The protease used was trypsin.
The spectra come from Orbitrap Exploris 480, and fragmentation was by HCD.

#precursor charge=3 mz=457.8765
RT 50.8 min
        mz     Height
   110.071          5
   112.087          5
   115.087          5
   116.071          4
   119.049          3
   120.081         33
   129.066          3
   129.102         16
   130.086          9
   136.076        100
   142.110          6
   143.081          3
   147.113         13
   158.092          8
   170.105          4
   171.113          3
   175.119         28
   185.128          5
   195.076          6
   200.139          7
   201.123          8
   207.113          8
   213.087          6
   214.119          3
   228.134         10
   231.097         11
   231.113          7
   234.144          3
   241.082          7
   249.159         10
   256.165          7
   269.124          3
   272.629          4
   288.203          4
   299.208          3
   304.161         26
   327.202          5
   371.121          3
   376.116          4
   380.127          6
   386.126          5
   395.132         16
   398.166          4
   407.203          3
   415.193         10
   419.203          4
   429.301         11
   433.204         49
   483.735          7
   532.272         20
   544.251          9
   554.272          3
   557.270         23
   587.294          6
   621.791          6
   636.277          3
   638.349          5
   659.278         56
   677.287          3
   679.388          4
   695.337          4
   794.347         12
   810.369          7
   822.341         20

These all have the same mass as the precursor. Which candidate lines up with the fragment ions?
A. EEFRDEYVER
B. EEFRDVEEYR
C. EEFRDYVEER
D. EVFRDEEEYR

C - EEFRDYVEER.

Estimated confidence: 0.99
Fragment assignments:
* 175.119 = y1
* 304.161 = y2
* 433.204 = y3
* 532.272 = y4
* 695.337 = y5
* 810.369 = y6
* 483.735 = y7++
* 557.270 = y8++
* 621.791 = y9++
* 677.287 = b5
* 158.092 = y1-NH3
* 415.193 = y3-H2O
* 241.082 = b2-H2O
* 544.251 = b4-H2O
* 272.629 = b4-H2O++
* 659.278 = b5-H2O
* 822.341 = b6-H2O
* 231.097 = a2
* 419.203 = int FRD
* 112.087 = R-NH3 immonium
* 120.081 = F immonium
* 136.076 = Y immonium